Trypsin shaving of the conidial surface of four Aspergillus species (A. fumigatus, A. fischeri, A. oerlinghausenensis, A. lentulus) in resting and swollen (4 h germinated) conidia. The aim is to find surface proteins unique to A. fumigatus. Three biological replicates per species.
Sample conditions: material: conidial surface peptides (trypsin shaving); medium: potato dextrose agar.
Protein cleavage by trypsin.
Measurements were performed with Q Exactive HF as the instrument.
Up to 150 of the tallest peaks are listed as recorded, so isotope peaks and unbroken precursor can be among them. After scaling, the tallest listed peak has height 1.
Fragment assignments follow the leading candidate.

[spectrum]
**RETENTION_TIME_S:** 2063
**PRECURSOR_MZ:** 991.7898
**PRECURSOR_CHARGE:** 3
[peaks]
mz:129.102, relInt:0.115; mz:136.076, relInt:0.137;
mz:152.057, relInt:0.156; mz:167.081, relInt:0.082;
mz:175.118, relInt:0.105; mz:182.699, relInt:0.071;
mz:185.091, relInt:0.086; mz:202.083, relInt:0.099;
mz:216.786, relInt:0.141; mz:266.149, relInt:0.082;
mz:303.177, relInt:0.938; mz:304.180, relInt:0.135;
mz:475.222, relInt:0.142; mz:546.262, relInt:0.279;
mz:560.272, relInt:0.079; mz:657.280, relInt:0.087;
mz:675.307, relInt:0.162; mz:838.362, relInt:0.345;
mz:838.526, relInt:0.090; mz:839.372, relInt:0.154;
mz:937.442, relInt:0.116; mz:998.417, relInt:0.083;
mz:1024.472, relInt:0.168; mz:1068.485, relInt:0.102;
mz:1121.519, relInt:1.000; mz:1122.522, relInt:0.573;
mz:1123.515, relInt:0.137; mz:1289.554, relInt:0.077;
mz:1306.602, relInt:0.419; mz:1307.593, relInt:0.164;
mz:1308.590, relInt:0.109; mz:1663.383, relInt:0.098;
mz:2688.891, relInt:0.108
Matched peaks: y10 1121.52; y2 303.18; y10 iso1 1122.52; y12 1306.60; y7 838.36; y5 546.26; y9 1024.47; y6 675.31; y7 iso1 839.37; y4 475.22; imm(Y) 136.08; y2 iso1 304.18; y8 937.44; y1 175.12; b11 1068.49; internal SN 202.08; internal PS 185.09; internal PS-H2O 167.08; y12-NH3 1289.55
First choice: TGTQKSGSSYAGGGQSNVGQPSVYEAGDQR
Probability: 90%
Next best: n/a
Mods: none; Molecular formula: C121H189N39O49; Calculated monoisotopic mass: 2972.3496 Da; Cleavages seen: 11 of 29; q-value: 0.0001; Precursor neutral mass: 2972.348 Da; Cleavage: one end was not made by the enzyme